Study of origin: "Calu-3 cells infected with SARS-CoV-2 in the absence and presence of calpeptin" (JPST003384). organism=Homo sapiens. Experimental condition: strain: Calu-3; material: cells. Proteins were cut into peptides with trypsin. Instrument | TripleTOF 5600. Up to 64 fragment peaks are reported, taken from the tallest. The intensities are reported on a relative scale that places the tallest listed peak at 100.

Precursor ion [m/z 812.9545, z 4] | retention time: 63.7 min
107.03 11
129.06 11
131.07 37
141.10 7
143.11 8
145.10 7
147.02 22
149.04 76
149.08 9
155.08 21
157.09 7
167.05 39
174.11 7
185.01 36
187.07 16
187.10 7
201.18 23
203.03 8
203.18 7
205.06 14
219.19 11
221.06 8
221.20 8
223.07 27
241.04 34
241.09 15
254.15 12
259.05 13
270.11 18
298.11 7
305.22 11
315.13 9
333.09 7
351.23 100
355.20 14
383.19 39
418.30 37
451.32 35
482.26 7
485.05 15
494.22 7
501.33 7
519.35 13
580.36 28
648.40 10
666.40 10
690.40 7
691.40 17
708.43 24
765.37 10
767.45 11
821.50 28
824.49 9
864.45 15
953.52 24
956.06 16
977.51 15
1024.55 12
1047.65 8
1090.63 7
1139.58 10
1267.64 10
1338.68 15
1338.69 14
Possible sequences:
1. [iTRAQ8plex]-ITFTGEADQAPGVEPGDIVLLLQEK[iTRAQ8plex], 0.99
Modified residues: an iTRAQ 8-plex tag on the N-terminus and an iTRAQ 8-plex tag on K25; Calculated mass: 3247.7801 Da; Error: +2.7 ppm; Explained intensity: 36%; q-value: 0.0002; Species: Homo sapiens
Identified fragments: 383.19 = int. PGVE | 418.30 = b(1) | 451.32 = y(1) | 580.36 = y(2) | 821.50 = y(4) | 708.43 = y(3) | 953.52 = b(6) | 270.11 = int. PGD | 691.40 = y(3)-NH3 | 956.06 = y(15)^2 | 1338.69 = b(10) | 519.35 = b(2) | 1024.55 = b(7) | 254.15 = int. PGV | 767.45 = b(4) | 648.40 = b(3)-H2O | 1139.58 = b(8) | 1267.64 = b(9) | 824.49 = b(5) | 315.13 = int. ADQ | 1047.65 = y(6) | 482.26 = int. PGDIV | 501.33 = b(2)-H2O | 690.40 = y(3)-H2O